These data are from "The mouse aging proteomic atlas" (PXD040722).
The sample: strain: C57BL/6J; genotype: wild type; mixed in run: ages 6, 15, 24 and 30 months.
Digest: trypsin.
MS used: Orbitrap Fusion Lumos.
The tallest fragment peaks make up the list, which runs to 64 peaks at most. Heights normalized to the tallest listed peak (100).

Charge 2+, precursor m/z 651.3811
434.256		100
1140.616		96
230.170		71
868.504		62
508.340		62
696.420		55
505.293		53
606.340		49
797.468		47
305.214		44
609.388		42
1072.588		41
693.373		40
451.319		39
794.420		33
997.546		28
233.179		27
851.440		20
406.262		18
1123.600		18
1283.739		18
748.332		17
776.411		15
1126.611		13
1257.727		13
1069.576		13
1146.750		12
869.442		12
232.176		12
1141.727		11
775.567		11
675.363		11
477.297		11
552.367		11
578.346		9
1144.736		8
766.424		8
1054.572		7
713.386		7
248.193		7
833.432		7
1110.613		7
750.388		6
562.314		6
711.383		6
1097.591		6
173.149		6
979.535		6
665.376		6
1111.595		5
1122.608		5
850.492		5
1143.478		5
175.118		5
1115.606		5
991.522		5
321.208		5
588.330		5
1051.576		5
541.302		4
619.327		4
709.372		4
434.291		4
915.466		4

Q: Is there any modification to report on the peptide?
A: Yes; a TMTpro tag on the N-terminus and a TMTpro tag on K7.

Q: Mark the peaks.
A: y1 at 451.319, y2 at 508.340, y3 at 609.388, y4 at 696.420, y5 at 797.468, y6 at 868.504, b1 at 434.256, b2 at 505.293, b3 at 606.340, b4 at 693.373, b5 at 794.420, b6 at 851.440, y1-NH3 at 434.291, y6-H2O at 850.492, b3-H2O at 588.330, b4-H2O at 675.363, b5-H2O at 776.411, b6-H2O at 833.432, a1 at 406.262, a2 at 477.297, a3 at 578.346, a4 at 665.376, a5 at 766.424, intact tag at 305.214

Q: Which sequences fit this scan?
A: [+304.2071]-EATSTGK[+304.2071]
Estimated probability: 0.99
Alternative assignments: -

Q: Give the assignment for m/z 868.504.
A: Ion: y6. m/z: 868.504. Corresponds to the last 6 residues (ATSTGK), charge 1+.

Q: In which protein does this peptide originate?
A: PAT complex subunit CCDC47 (Ccdc47, Q9D024), residues 190 to 196; the same sequence is also encoded elsewhere (other genes: 1).

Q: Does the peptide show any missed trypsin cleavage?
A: Zero.